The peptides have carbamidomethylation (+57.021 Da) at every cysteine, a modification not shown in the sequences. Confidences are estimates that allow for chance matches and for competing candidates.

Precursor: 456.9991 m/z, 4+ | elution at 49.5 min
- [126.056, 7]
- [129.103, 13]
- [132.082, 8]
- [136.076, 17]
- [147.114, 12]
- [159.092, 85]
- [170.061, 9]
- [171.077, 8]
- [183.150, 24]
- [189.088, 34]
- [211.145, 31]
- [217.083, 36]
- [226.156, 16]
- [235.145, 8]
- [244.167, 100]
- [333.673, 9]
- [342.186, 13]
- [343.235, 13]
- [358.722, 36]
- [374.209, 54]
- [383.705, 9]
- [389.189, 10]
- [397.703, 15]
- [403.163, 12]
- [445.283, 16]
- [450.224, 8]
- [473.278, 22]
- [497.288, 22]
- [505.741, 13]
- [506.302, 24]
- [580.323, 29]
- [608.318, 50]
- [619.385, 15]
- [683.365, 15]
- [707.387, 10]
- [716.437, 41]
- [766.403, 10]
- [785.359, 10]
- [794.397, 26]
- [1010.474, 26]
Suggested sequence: SEWPREPQVPLYVPK
P(correct): 99%
Other possibilities: none found
Mods: none
Error: +5.6 ppm
Explained intensity: 76%
Bonds covered: 10 of 14
Protein match: Epidermal growth factor receptor kinase substrate 8-like protein 2 (EPS8L2, Q9H6S3)
Protein positions: 404-418
Protein's organism: Homo sapiens
Measured neutral mass: 1823.967 Da
Order not shown by the fragments: S1-E2, P4-E6, P7-Q8
Peak assignments: 129.103 [y1-H2O], 136.076 [Imm-Y], 147.114 [y1], 159.092 [Imm-W], 183.150 [int. PL-CO], 189.088 [a2], 211.145 [int. PL], 217.083 [b2], 226.156 [y2-H2O], 244.167 [y2], 343.235 [y3], 358.722 [y6^2], 374.209 [int. PLY], 403.163 [b3], 473.278 [int. VPLY], 505.741 [b8^2], 506.302 [y4], 608.318 [int. PREPQ], 619.385 [y5], 707.387 [int. PREPQV], 716.437 [y6], 785.359 [b6], 1010.474 [b8]

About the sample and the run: Species sampled: Homo sapiens. Protease used: trypsin. MS/MS fragmentation: HCD.